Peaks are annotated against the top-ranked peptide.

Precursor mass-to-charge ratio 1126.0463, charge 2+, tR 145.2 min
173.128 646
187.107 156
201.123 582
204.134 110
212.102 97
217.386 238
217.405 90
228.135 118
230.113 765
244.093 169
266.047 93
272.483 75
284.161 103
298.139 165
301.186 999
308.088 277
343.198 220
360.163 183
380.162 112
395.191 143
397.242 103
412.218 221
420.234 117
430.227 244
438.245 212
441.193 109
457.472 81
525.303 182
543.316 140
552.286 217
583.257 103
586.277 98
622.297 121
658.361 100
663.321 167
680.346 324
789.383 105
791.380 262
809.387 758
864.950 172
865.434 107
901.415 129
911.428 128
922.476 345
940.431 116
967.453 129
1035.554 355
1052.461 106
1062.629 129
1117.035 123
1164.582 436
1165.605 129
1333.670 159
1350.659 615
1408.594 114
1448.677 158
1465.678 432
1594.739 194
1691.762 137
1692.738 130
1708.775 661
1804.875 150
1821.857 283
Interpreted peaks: 204.134 = y2, 301.186 = y3, 438.245 = y4, 552.286 = y5, 680.346 = y6, 809.387 = y7, 922.476 = y8, 1035.554 = y9, 1164.582 = y10, 1350.659 = y12, 1465.678 = y13, 1594.739 = y14, 1708.775 = y15, 1821.857 = y16, 911.428 = y16++, 201.123 = b2, 430.227 = b4, 543.316 = b5, 901.415 = b8, 187.107 = y2-NH3, 420.234 = y4-H2O, 663.321 = y6-NH3, 791.380 = y7-H2O, 1448.677 = y13-NH3, 1691.762 = y15-NH3, 284.161 = b3-H2O, 412.218 = b4-H2O, 525.303 = b5-H2O, 940.431 = b9-H2O, 967.453 = b17-NH3++, 173.128 = a2, 1117.035 = precursor-H2O++, 212.102 = internal TQ-H2O, 228.135 = internal LN, 230.113 = internal TQ, 244.093 = internal NE, 343.198 = internal TQL
ID: TVTQLNEDGEELIEQNHPGK [99%]
Mods: none
Precursor error: +0.7 ppm
Intensity explained: 77%
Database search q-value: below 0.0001

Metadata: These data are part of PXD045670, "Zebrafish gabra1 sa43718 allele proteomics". Taxonomy: Danio rerio. The digesting enzyme was trypsin. MS instrument: Q Exactive.